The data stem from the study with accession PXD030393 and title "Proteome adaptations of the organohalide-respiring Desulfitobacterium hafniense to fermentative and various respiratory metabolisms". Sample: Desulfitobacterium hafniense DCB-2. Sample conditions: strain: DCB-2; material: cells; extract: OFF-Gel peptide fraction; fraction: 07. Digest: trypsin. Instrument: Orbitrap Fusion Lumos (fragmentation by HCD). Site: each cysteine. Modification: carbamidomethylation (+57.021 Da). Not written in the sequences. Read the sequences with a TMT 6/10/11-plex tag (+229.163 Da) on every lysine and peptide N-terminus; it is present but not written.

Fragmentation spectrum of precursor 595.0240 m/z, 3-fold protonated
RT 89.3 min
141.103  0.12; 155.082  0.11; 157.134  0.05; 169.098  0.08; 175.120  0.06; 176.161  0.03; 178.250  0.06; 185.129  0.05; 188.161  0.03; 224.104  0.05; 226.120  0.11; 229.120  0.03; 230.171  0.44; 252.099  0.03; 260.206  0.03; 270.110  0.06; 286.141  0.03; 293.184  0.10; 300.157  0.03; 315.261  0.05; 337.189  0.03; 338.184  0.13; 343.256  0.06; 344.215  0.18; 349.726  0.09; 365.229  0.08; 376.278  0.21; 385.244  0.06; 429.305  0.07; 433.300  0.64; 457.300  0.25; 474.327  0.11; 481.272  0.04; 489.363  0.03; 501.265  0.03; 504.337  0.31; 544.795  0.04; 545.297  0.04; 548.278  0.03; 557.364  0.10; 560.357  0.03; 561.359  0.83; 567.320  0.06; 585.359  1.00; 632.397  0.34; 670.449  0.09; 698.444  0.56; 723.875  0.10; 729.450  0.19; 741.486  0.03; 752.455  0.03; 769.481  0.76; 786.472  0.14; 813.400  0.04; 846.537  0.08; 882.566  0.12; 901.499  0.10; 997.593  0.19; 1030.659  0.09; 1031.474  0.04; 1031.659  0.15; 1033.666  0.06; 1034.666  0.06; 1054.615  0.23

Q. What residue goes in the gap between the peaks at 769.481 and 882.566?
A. They sit 113.085 apart, and that matches leucine or isoleucine (L/I) (residue mass 113.084).

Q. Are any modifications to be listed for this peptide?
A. No, nothing to report.

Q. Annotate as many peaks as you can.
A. 376.278 y1; 433.300 y2; 504.337 y3; 561.359 y4; 632.397 y5; 729.450 y6; 365.229 y6++; 786.472 y7; 901.499 y8; 344.215 b1; 457.300 b2; 585.359 b3; 698.444 b4; 769.481 b5; 882.566 b6; 997.593 b7; 1054.615 b8; 752.455 b5-NH3; 429.305 a2; 557.364 a3; 670.449 a4; 741.486 a5; 141.103 int(PA-CO); 155.082 int(GP); 157.134 int(IA-CO); 169.098 int(PA); 185.129 int(IA); 226.120 int(GPA); 229.120 int(ID); 270.110 int(DGP); 286.141 int(IDG); 300.157 int(AID); 230.171 intact tag

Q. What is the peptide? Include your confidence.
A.
#1 NLQIAIDGPAGAGK	0.99